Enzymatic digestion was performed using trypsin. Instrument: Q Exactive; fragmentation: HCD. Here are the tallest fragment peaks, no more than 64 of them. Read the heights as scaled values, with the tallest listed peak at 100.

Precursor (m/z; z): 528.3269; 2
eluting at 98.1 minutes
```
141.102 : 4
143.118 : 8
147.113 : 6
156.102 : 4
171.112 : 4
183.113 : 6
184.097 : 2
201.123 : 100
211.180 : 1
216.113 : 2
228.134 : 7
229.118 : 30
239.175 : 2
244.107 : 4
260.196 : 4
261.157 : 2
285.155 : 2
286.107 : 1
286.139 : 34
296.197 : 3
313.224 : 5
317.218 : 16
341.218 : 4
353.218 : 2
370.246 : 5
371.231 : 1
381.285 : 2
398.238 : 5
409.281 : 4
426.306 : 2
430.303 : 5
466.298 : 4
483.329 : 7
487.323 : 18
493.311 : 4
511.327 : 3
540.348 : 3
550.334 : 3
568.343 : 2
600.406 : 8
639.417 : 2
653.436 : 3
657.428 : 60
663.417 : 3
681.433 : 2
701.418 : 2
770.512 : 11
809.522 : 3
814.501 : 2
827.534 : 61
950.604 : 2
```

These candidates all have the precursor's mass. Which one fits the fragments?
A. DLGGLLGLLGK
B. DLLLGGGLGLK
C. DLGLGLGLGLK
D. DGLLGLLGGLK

C, which is DLGLGLGLGLK. In terms of matched b and y ions, the counts are 9 for A, 7 for B, 11 for C and 8 for D.

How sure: firm
Peak labels:
201.123 a2
827.534 y9
657.428 y7
286.139 b3
229.118 b2
487.323 y5
317.218 y3
770.512 y8
600.406 y6
143.118 int LG-CO
228.134 int GLG
147.113 y1
430.303 y4
171.112 int LG
341.218 int LGLG
260.196 y2